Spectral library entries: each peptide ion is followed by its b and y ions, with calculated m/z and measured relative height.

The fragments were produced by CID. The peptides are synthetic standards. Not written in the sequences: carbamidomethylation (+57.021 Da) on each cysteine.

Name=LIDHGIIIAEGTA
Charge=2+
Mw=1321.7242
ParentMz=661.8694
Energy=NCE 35
m/z,Abund (%),Ion
248.124,5,y3
377.167,7,y4
438.271,1,b8^2
448.204,42,y5
473.790,3,b9^2
538.311,14,b10^2
561.288,37,y6
566.822,18,b11^2
605.327,9,y12^2
617.346,100,b12^2
649.367,12,b6
674.372,7,y7
762.451,27,b7
875.535,77,b8
946.572,35,b9
1075.615,29,b10
1096.563,1,y11
1132.636,10,b11
1233.684,1,b12

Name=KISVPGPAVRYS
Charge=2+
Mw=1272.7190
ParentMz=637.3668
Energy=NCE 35
m/z,Abund (%),Ion
242.186,2,b2
423.727,4,y8^2
425.214,1,y3
428.287,15,b4
503.314,2,b10^2
584.846,4,b11^2
692.373,3,y6
749.394,4,y7
750.451,2,b8
846.447,100,y8
849.519,1,b9
945.515,4,y9
1032.547,20,y10
1145.631,7,y11

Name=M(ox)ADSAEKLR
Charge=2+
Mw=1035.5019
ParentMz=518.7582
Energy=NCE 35
m/z,Abund (%),Ion
175.119,25,y1
219.080,35,b2
288.203,20,y2
308.692,10,y5^2
334.107,25,b3
352.208,30,y6^2
375.160,5,b7^2
409.722,55,y7^2
416.298,55,y3
421.139,10,b4
431.702,20,b8^2
445.241,25,y8^2
492.176,25,b5
545.341,30,y4
616.378,35,y5
621.218,25,b6
703.410,100,y6
749.313,15,b7
818.437,70,y7
862.398,20,b8
889.474,20,y8

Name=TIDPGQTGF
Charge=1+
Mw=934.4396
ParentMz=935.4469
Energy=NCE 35
m/z,Abund (%),Ion
606.288,100,y6
612.299,13,b6
713.346,24,b7
721.315,43,y7
770.368,11,b8

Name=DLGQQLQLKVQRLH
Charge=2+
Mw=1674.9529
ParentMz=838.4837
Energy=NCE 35
m/z,Abund (%),Ion
269.161,2,y2
286.140,1,b3
414.198,3,b4
425.262,9,y3
512.793,3,b9^2
542.257,5,b5
553.320,26,y4
567.859,2,y9^2
626.356,2,b11^2
631.888,5,y10^2
652.389,39,y5
655.341,13,b6
695.917,4,y11^2
704.407,15,b12^2
724.428,19,y12^2
760.949,38,b13^2
780.484,100,y6
783.400,9,b7
893.568,24,y7
896.484,14,b8
1021.627,27,y8
1024.579,3,b9
1123.647,15,b10
1134.711,18,y9
1251.706,5,b11
1262.769,7,y10
1390.828,1,y11
1407.807,4,b12
1520.891,11,b13

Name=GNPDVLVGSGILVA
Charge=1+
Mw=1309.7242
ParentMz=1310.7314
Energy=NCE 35
m/z,Abund (%),Ion
616.366,2,y7
695.372,5,b7
715.435,2,y8
752.394,2,b8
828.519,2,y9
839.426,5,b9
896.447,3,b10
1009.531,27,b11
1122.615,34,b12
1139.667,5,y12
1221.684,100,b13
1253.710,1,y13

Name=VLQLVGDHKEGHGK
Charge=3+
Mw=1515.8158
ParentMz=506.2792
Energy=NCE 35
m/z,Abund (%),Ion
213.160,21,b2
341.218,16,b3
396.709,23,y7^2
398.215,2,y4
454.302,10,b4
482.733,27,y9^2
495.790,4,b9^2
527.257,3,y5
532.268,29,y10^2
553.371,5,b5
560.311,2,b10^2
588.822,46,b11^2
652.839,100,y12^2
655.352,2,y6
657.352,2,b12^2
685.862,3,b13^2
709.381,28,y13^2
725.419,4,b7
792.411,4,y7

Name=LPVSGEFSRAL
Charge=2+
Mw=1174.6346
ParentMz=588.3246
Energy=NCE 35
m/z,Abund (%),Ion
211.144,7,b2
310.213,7,b3
359.240,3,y3
361.695,1,y6^2
390.206,2,y7^2
397.245,5,b4
433.722,2,y8^2
446.272,8,y4
454.266,4,b5
483.256,5,y9^2
487.259,16,b9^2
522.777,24,b10^2
531.783,100,y10^2
593.341,9,y5
722.383,9,y6
730.377,4,b7
779.405,26,y7
817.409,2,b8
866.437,60,y8
965.505,23,y9
973.510,5,b9
1044.547,2,b10
1062.558,6,y10

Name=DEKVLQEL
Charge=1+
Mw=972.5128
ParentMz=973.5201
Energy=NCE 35
m/z,Abund (%),Ion
373.172,9,b3
389.203,3,y3
472.240,49,b4
502.287,6,y4
585.324,56,b5
601.356,10,y5
713.383,61,b6
729.451,35,y6
842.425,100,b7
858.493,78,y7

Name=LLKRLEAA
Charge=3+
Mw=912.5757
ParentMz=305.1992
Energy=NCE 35
m/z,Abund (%),Ion
90.055,4,y1
161.092,2,y2
227.175,16,b2
290.135,39,y3
344.211,14,y6^2
377.253,8,b6^2
400.753,42,y7^2
412.771,100,b7^2

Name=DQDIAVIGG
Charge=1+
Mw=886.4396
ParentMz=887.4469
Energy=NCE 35
m/z,Abund (%),Ion
359.120,1,b3
416.250,2,y5
472.204,2,b4
529.334,2,y6
543.241,7,b5
642.309,50,b6
644.361,2,y7
755.393,100,b7
812.415,50,b8

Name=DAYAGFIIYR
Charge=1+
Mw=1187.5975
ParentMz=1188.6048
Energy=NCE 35
m/z,Abund (%),Ion
625.262,4,b6
738.346,4,b7
768.440,2,y6
839.477,2,y7
1002.541,2,y8
1073.578,100,y9